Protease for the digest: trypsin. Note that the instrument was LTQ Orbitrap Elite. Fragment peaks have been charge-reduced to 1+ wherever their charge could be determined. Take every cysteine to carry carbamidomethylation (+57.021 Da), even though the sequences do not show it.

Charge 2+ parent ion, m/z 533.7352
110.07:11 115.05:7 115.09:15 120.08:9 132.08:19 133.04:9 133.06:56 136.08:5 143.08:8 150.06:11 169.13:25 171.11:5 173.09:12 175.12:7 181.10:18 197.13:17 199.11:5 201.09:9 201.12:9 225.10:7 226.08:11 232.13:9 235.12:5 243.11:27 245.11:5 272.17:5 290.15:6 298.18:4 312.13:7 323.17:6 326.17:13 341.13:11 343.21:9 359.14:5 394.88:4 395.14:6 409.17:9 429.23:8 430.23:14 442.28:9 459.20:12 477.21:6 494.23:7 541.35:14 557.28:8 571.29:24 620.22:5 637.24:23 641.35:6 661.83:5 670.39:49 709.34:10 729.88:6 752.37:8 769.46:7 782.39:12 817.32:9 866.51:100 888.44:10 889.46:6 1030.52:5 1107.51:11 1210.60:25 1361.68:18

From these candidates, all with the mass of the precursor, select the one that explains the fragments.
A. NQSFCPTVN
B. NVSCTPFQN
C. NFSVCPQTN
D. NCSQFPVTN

NQSFCPTVN, option A. Ion matches (b and y): 6 for A, 1 for B, 1 for C and 3 for D.

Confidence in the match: confident
Interpreted peaks:
| m/z | ion |
|---|---|
| 133.06 | y(1) |
| 232.13 | y(2) |
| 430.23 | y(4) |
| 243.11 | b(2) |
| 477.21 | b(4) |
| 637.24 | b(5) |
| 115.05 | y(1)-18 |
| 225.10 | b(2)-18 |
| 226.08 | b(2)-17 |
| 312.13 | b(3)-18 |
| 459.20 | b(4)-18 |
| 620.22 | b(5)-17 |
| 817.32 | b(7)-18 |
| 298.18 | internal PTV |
| 341.13 | internal CPT-18 |
| 359.14 | internal CPT |
| 395.14 | internal SFC |
| 120.08 | immonium F |
| 133.04 | immonium C(cam) |